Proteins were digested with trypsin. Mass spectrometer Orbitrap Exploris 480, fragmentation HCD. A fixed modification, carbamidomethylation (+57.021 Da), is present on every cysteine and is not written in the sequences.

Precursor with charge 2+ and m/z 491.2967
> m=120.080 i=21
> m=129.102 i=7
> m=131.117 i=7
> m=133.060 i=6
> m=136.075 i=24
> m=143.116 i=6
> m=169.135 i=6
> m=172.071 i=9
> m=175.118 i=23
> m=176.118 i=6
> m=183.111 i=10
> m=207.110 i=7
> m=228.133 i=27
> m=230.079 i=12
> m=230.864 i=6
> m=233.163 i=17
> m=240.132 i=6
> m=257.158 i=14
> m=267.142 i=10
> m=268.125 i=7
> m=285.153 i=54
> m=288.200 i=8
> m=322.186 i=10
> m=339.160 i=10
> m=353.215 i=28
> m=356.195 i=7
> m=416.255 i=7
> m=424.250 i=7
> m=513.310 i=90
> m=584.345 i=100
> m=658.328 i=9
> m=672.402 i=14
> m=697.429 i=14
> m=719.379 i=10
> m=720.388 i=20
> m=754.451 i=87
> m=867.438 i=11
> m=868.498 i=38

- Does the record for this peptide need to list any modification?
  No modifications to list.

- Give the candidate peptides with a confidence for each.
  - INGIAPGAIR, 0.99

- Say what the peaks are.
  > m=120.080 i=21 [none]
> m=129.102 i=7 [none]
> m=131.117 i=7 [none]
> m=133.060 i=6 [none]
> m=136.075 i=24 [none]
> m=143.116 i=6 [none]
> m=169.135 i=6 [none]
> m=172.071 i=9 [int NG]
> m=175.118 i=23 [y1]
> m=176.118 i=6 [none]
> m=183.111 i=10 [none]
> m=207.110 i=7 [none]
> m=228.133 i=27 [b2]
> m=230.079 i=12 [none]
> m=230.864 i=6 [none]
> m=233.163 i=17 [none]
> m=240.132 i=6 [none]
> m=257.158 i=14 [y5(2+)]
> m=267.142 i=10 [b3-H2O]
> m=268.125 i=7 [b3-NH3]
> m=285.153 i=54 [b3]
> m=288.200 i=8 [y2]
> m=322.186 i=10 [none]
> m=339.160 i=10 [none]
> m=353.215 i=28 [none]
> m=356.195 i=7 [none]
> m=416.255 i=7 [y4]
> m=424.250 i=7 [none]
> m=513.310 i=90 [y5]
> m=584.345 i=100 [y6]
> m=658.328 i=9 [none]
> m=672.402 i=14 [none]
> m=697.429 i=14 [y7]
> m=719.379 i=10 [none]
> m=720.388 i=20 [none]
> m=754.451 i=87 [y8]
> m=867.438 i=11 [none]
> m=868.498 i=38 [y9]

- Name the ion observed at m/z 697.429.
  m/z 697.429 = y7; the last 7 residues (IAPGAIR), charge 1+.